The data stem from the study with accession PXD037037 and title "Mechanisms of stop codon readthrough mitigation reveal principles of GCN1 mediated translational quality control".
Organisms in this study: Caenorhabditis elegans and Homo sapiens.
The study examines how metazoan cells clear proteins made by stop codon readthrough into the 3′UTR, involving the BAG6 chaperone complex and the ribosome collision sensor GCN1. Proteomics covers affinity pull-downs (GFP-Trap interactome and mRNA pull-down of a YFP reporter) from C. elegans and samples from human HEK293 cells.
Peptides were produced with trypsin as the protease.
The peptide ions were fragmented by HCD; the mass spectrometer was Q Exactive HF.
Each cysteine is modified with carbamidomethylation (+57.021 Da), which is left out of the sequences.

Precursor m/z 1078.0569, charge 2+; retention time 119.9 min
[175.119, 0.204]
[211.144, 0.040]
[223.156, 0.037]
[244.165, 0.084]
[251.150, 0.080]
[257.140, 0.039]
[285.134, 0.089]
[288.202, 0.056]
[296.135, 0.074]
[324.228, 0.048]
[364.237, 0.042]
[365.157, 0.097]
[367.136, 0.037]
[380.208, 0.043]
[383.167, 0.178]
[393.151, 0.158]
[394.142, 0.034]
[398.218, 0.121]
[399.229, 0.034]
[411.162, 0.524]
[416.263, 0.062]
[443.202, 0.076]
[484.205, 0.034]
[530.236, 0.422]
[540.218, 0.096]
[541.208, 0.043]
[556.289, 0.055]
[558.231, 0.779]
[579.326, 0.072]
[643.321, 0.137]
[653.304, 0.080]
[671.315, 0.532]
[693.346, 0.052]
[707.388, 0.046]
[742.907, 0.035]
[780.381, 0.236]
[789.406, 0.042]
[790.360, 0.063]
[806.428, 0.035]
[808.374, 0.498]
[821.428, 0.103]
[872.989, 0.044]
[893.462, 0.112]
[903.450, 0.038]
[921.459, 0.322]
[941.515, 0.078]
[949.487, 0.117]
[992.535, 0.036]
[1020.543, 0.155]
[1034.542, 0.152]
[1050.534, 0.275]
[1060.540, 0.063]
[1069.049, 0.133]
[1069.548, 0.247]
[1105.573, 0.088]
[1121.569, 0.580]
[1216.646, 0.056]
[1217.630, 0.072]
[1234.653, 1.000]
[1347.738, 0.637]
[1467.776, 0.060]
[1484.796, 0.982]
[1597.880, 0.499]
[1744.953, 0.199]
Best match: DGTHFLHILATQNQYQLR
Confidence: 0.99
Formula: C96H147N29O28
Error: +1.0 ppm
Explained intensity: 93%
Backbone bonds with an ion: 16 of 17
From protein: Annexin (nex-1, G5EEA8)
Measured neutral mass: 2154.099 Da
Order taken from the database: G2-T3
Peak labels:
mz,ion
175.12,y1 +R
288.20,y2 +L
416.26,y3 +Q
579.33,y4 +Y
707.39,y5 +Q
821.43,y6 +N
949.49,y7 +Q
1050.53,y8 +T
1121.57,y9 +A
1234.65,y10 +L
1347.74,y11 +I
1484.80,y12 +H
742.91,y12 2+
1597.88,y13 +L
1744.95,y14 +F
941.52,y15 2+ +H
1020.54,y17 2+ +GT
411.16,b4
558.23,b5 +F
671.32,b6 +L
808.37,b7 +H
921.46,b8 +I
1034.54,b9 +L
1105.57,b10 +A
1216.65,y10-H2O
1217.63,y10-NH3
1467.78,y12-NH3
393.15,b4-H2O
540.22,b5-H2O
653.30,b6-H2O
790.36,b7-H2O
903.45,b8-H2O
780.38,b14-NH3 2+
383.17,a4
530.24,a5
643.32,a6
893.46,a8
1069.05,p-H2O 2+
1069.55,p-NH3 2+
223.16,int. LH-CO
251.15,int. LH
257.14,int. HF-CO
285.13,int. HF
296.14,int. GTH
364.24,int. LHI
398.22,int. HFL
443.20,int. GTHF